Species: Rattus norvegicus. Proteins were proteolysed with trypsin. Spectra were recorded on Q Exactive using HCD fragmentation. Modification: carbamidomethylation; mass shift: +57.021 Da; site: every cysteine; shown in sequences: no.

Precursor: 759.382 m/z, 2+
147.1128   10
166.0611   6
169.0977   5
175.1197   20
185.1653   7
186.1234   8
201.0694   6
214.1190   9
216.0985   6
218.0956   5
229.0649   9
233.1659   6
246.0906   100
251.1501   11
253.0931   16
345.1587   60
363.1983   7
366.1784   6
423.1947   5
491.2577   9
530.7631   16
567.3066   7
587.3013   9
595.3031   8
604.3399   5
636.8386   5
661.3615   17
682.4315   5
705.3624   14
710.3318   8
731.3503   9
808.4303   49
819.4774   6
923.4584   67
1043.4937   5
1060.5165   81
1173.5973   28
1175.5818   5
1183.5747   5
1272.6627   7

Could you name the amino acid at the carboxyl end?
R = arginine.

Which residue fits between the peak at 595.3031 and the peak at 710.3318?
The spacing of 115.0287 matches aspartate (D), whose residue mass is 115.0269.

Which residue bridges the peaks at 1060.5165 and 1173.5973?
The two peaks differ by 113.0808; this matches leucine or isoleucine (L/I), residue mass 113.0841.

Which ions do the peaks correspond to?
y(1) = 175.1197 | y(3) = 363.1983 | y(4) = 491.2577 | y(5) = 604.3399 | y(6) = 661.3615 | y(7) = 808.4303 | y(8) = 923.4584 | y(9) = 1060.5165 | y(9) 2+ = 530.7631 | y(10) = 1173.5973 | y(10) 2+ = 587.3013 | y(11) = 1272.6627 | y(11) 2+ = 636.8386 | b(2) = 246.0906 | b(3) = 345.1587 | b(5) = 595.3031 | b(6) = 710.3318 | y(9)-NH3 = 1043.4937 | b(2)-NH3 = 229.0649 | a(2) = 218.0956 | a(5) = 567.3066 | int(NV-CO) = 186.1234 | int(NV) = 214.1190 | int(QS) = 216.0985 | int(LH) = 251.1501 | int(HD) = 253.0931 | int(LHD) = 366.1784

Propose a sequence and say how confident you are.
MNVLHDFGIQSTR [near certain, 99%]